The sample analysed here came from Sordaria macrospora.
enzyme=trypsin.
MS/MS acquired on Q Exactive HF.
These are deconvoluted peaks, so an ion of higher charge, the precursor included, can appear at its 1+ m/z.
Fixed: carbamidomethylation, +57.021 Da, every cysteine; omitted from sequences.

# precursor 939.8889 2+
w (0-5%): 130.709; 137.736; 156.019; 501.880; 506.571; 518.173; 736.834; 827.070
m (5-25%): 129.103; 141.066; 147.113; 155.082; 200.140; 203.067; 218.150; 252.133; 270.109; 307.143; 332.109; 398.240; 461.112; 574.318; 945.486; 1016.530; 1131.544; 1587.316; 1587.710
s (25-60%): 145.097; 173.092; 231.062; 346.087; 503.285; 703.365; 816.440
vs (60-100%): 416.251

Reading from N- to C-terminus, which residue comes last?
It is lysine (K).

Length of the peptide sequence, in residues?
A total of 18 residues.

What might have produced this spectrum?
ATDDDDDDAEIEASPTAK
Conf.: 0.99

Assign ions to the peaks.
* 129.103 = y1-18
* 145.097 = a2
* 147.113 = y1
* 155.082 = b2-18
* 173.092 = b2
* 200.140 = y2-18
* 203.067 = int(DD-28)
* 218.150 = y2
* 231.062 = int(DD)
* 270.109 = b3-18
* 332.109 = int(TDD)
* 346.087 = int(DDD)
* 398.240 = y4-18
* 416.251 = y4
* 503.285 = y5
* 518.173 = b5
* 574.318 = y6
* 703.365 = y7
* 816.440 = y8
* 945.486 = y9
* 1016.530 = y10
* 1131.544 = y11

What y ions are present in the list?
y1, y2, y4, y5, y6, y7, y8, y9, y10 and y11.

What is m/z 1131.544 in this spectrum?
The peak at m/z 1131.544 is y11: the last 11 residues (DAEIEASPTAK), charge 1+.